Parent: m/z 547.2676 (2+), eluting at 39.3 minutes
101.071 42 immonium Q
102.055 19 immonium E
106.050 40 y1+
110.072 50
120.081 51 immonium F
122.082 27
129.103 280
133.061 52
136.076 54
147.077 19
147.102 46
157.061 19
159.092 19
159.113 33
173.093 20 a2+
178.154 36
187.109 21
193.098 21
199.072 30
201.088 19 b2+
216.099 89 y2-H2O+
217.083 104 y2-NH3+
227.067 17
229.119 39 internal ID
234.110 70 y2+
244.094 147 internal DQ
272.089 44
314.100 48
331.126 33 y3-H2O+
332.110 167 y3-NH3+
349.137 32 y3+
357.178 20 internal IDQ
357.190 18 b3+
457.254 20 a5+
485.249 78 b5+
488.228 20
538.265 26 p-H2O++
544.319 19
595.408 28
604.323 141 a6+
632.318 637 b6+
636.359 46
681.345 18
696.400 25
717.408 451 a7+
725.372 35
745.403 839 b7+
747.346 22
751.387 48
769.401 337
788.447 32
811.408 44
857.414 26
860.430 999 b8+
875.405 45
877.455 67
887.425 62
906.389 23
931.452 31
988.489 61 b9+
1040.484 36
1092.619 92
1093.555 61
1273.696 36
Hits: {"AERGAFIDQS": "99%"}
Modifications: none
Chemical formula: C46H72N14O17
Precursor error: +0.6 ppm
Explained intensity: 68%
Backbone bonds with an ion: 7 of 9
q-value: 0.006
Species: Homo sapiens
Measured neutral mass: 1092.521 Da
Stretches of unproven order: A1-E2, G4-A5

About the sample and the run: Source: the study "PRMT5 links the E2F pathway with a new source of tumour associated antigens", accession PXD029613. Sample from Homo sapiens. Experimental condition: strain: HCT116; material: colon cancer cells. Keep in mind that nobody digested this sample with a protease before measuring it. The instrument was Orbitrap Fusion Lumos.